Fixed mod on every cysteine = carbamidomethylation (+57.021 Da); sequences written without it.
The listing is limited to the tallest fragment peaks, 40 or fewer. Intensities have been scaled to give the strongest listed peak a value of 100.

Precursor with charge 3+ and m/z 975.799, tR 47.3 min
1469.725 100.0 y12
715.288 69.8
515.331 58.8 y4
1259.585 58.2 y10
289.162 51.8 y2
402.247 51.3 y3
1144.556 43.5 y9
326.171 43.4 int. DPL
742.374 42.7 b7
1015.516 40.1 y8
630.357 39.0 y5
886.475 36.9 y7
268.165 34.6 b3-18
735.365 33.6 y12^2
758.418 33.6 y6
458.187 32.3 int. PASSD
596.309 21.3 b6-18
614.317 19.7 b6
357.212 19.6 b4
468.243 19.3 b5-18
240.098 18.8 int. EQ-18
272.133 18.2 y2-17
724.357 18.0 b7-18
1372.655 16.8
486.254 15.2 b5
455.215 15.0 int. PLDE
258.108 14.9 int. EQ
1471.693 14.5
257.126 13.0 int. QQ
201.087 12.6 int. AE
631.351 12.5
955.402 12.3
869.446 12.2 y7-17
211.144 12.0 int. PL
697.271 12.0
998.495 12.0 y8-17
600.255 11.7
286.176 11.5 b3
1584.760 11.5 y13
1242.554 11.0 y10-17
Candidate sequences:
1. ATLAEQQPASSDAADPLDEEQQDLLNR 99%
Modifications: none
Share of listed intensity explained: 87%
Backbone bonds with an ion: 16 of 26
Stretches of unproven order: A1-L3, P8-A14, P16-L17, N26-R27

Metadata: The sample analysed here came from Streptomyces peucetius subsp. caesius. Enzymatic digestion was performed using trypsin. Spectra were recorded on Q Exactive HF using HCD fragmentation.